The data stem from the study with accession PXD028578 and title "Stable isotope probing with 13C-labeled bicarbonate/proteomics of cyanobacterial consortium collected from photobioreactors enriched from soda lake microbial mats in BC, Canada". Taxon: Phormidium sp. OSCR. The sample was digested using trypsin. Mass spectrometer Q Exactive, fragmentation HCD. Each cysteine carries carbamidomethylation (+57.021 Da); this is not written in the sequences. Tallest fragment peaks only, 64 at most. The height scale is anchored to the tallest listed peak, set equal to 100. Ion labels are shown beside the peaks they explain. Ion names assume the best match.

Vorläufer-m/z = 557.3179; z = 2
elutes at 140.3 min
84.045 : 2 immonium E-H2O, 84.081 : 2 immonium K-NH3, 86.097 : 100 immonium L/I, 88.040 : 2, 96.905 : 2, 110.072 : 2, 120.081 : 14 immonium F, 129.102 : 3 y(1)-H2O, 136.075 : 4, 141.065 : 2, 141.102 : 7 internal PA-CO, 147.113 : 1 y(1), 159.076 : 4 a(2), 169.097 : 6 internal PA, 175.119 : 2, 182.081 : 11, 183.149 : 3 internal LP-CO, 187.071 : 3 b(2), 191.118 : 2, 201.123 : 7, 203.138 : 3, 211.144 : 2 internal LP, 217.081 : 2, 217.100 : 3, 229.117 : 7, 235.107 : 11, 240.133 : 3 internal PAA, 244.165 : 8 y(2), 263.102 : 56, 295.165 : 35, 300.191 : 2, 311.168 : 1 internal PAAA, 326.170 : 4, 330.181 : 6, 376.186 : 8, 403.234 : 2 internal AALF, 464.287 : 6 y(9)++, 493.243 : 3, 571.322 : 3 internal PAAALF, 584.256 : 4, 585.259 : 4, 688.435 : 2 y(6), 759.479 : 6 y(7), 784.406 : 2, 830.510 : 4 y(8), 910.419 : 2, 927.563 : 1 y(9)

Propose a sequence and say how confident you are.
GEPAAALFLPK
Posterior probability: 0.99
Other contenders: -

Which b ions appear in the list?
b2.

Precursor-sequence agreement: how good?
The mass error is -1.6 ppm, as the calculated m/z is 557.3188.

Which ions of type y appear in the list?
y1, y2, y6, y7, y8 and y9.

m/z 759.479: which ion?
m/z 759.479 is identified as y(7), representing the last 7 residues (AALFLPK), charge 1+.